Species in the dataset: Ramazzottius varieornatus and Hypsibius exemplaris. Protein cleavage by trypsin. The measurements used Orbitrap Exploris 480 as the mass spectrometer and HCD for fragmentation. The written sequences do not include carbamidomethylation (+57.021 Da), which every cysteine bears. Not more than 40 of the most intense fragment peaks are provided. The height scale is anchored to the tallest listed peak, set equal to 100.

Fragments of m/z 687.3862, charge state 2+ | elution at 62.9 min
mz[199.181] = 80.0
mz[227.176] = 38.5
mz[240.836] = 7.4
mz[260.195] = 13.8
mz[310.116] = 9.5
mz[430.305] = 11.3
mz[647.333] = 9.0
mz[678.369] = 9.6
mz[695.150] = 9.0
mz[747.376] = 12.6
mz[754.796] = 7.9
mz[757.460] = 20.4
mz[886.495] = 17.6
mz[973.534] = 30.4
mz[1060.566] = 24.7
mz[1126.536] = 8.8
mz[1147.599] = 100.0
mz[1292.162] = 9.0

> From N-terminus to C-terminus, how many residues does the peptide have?
The peptide is 14 residues long.

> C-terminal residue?
Lysine [K].

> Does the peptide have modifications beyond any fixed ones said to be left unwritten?
No, none.

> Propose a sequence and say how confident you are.
LLSSSENGGVAVLK
Conf.: 99%
Also possible: none found

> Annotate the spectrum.
199.18 (a2), 227.18 (b2), 260.20 (y2), 430.31 (y4), 757.46 (y8), 886.50 (y9), 973.53 (y10), 1060.57 (y11), 1147.60 (y12)

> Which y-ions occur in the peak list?
y2, y4, y8, y9, y10, y11 and y12.

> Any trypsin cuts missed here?
Missed cleavages: none.